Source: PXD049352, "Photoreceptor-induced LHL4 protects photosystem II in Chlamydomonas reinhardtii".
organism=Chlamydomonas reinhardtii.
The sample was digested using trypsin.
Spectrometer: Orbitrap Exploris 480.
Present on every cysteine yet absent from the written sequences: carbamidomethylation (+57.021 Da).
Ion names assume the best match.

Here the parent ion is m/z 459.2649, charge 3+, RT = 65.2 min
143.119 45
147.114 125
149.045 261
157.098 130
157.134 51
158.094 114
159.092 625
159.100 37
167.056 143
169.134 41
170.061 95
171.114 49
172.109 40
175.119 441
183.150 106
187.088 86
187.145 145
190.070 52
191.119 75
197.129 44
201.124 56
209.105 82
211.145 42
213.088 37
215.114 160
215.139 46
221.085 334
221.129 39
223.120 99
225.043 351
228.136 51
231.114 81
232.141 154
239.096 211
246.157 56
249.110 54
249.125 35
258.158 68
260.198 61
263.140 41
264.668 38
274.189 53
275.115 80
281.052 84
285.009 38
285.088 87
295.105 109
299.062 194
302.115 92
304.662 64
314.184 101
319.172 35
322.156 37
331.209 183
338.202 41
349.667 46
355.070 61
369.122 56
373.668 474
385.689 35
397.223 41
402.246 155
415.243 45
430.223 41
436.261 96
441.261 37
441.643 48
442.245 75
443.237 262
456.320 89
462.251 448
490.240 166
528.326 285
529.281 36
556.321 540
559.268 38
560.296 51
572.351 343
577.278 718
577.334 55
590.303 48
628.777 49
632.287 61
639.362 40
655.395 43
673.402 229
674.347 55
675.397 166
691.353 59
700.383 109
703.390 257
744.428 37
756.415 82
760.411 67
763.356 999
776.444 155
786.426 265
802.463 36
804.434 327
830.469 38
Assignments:
  158.094 b3^2+
  175.119 y1
  215.114 y2-NH3
  228.136 internal-GAV
  232.141 y2
  314.184 y3-NH3
  331.209 y3
  402.246 y4
  415.243 a5
  442.245 y5-NH3
  443.237 b5
  528.326 a6
  556.321 b6
  572.351 y6
  655.395 y7-H2O
  673.402 y7
  675.397 a7
  703.390 b7
  776.444 a8
  786.426 b8-H2O
  802.463 y8-H2O
  804.434 b8
Best hit: SRAGAIFTIGAVGR
Estimated confidence: 0.99
PTMs: none | Chemical formula: C60H102N20O17 | Bonds covered: 9 of 13 | Protein: Golgi apparatus protein 1 (CHLRE_01g005050v5, A8JFZ2) | Location: 746-759 | Organism: Chlamydomonas reinhardtii | Stretches of unproven order: S1-A3, G4-A5, I9-G10